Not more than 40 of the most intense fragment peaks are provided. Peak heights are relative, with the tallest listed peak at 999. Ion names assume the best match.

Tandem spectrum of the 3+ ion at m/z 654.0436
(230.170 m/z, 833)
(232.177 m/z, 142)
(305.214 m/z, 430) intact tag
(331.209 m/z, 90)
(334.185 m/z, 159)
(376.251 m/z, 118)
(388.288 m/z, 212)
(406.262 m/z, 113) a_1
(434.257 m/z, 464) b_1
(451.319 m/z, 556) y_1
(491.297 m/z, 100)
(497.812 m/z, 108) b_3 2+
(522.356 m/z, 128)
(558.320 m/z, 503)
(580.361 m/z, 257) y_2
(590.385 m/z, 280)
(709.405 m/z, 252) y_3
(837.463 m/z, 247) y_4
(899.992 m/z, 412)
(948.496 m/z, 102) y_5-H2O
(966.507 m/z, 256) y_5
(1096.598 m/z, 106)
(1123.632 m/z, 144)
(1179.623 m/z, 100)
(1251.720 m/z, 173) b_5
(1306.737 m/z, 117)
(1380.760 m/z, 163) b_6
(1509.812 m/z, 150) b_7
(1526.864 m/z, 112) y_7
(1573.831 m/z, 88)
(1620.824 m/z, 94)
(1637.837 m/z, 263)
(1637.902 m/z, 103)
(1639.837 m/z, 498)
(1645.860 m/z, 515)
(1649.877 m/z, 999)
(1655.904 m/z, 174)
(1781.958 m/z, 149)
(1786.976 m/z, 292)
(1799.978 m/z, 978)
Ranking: {"[+304.2071]-EQK[+304.2071]EQEEK[+304.2071]": "confident"}
Mods: a TMTpro tag on the N-terminus, a TMTpro tag on K3 and a TMTpro tag on K8 | Formula: C66[13C]21H145N15[15N]6O28 | Theoretical neutral mass: 1959.1095 Da | Cleavages seen: 6 of 7 | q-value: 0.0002 | Source protein: Liprin-beta-2 (Ppfibp2, O35711) | Location: 194-201 | Taxon: Mus musculus

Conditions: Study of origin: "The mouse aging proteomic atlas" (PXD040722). The analysed material came from Mus musculus. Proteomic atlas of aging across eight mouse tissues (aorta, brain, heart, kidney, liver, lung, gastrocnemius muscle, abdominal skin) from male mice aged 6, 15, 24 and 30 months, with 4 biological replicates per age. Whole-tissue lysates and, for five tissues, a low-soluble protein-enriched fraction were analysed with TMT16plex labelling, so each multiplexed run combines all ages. The sample: strain: C57BL/6J; genotype: wild type; mixed in run: ages 6, 15, 24 and 30 months. Proteins were cut into peptides with trypsin. The data come from Orbitrap Fusion Lumos.